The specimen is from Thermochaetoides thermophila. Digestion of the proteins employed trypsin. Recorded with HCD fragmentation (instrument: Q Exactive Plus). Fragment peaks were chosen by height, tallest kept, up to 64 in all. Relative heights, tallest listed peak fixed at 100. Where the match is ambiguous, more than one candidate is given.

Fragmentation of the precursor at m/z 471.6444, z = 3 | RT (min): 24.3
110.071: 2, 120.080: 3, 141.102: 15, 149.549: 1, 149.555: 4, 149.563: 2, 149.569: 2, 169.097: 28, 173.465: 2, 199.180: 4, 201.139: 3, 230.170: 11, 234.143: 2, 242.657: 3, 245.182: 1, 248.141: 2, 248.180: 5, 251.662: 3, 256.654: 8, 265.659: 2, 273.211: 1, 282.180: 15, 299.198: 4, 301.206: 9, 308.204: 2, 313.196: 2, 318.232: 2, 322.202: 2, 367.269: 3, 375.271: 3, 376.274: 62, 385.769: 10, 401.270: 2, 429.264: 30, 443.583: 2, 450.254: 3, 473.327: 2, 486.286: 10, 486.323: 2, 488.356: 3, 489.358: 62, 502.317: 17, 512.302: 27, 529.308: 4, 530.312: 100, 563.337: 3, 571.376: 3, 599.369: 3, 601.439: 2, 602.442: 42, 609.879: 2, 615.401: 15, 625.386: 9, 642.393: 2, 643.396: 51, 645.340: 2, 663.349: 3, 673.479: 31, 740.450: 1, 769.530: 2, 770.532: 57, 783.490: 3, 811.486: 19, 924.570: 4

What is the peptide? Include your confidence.
#1 [TMT6plex]-AQTIPALIK[TMT6plex] - secure, 99%

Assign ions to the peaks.
mz,ion
141.10,internal-PA-CO
169.10,internal-PA
230.17,cleaved tag
245.18,y(2)++
273.21,a(1)+
282.18,internal-IPA
301.21,b(1)+
376.27,y(1)+
385.77,y(5)++
401.27,a(2)+
429.26,b(2)+
489.36,y(2)+
502.32,a(3)+
512.30,b(3)-H2O+
530.31,b(3)+
602.44,y(3)+
615.40,a(4)+
625.39,b(4)-H2O+
643.40,b(4)+
673.48,y(4)+
740.45,b(5)+
770.53,y(5)+
783.49,a(6)+
811.49,b(6)+
924.57,b(7)+

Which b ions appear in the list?
b1, b2, b3, b4, b5, b6 and b7.